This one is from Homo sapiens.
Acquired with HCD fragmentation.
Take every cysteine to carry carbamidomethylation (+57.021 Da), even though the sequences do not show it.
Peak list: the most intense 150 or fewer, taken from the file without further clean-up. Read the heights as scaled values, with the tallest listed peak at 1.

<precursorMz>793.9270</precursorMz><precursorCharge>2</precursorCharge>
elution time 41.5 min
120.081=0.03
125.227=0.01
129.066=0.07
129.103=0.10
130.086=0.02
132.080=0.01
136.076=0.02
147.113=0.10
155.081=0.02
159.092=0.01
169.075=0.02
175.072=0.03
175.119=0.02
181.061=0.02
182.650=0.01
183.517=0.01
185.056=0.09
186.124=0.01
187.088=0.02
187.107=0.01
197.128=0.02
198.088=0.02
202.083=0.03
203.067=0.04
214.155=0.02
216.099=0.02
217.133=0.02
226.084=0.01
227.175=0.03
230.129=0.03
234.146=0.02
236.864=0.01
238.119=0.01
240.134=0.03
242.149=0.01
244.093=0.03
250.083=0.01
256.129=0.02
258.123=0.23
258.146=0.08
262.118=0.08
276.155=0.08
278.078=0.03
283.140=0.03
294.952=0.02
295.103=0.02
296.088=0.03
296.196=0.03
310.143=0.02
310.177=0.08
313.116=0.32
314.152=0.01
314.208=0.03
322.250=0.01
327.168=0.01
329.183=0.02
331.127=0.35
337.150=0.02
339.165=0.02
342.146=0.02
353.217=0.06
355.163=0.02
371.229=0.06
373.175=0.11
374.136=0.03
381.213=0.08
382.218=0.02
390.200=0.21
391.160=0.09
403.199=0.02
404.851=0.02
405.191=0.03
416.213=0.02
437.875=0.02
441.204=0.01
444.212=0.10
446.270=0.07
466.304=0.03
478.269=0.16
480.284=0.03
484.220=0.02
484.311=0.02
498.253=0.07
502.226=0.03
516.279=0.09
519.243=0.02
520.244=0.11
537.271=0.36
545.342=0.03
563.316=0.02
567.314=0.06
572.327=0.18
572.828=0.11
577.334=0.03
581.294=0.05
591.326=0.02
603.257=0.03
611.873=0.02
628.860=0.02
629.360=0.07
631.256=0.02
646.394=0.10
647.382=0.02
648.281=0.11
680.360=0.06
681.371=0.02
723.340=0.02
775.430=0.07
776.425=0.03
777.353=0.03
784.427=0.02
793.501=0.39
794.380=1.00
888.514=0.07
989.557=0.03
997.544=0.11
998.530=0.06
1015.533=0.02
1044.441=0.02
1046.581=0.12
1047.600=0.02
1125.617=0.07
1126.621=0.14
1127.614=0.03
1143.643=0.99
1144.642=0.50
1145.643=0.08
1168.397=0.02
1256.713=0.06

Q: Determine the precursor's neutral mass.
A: 1585.839 Da = 2 × (m/z − 1.00728).

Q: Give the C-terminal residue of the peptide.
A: Lysine (K).

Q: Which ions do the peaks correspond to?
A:
mz,ion
147.113,y1
446.270,y4
545.342,y5
646.394,y6
775.430,y7
888.514,y8
989.557,y9
1046.581,y10
1143.643,y11
572.327,y11++
1256.713,y12
628.860,y12++
203.067,b2
331.127,b3
444.212,b4
129.103,y1-H2O
130.086,y1-NH3
629.360,y6-NH3
1125.617,y11-H2O
1126.621,y11-NH3
563.316,y11-H2O++
185.056,b2-H2O
313.116,b3-H2O
175.072,a2
416.213,a4
155.081,int PG
186.124,int GK
198.088,int SQ-H2O
214.155,int QL-CO
216.099,int SQ
238.119,int PGT-H2O
242.149,int QL
256.129,int PGT
329.183,int SQL
498.253,int PGTLE
572.828,y11++ 13C
1144.642,y11 13C
1145.643,y11 13C2

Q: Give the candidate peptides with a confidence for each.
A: DSQLPGTLETVNGKK [near certain, 99%]

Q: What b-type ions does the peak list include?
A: b2, b3 and b4.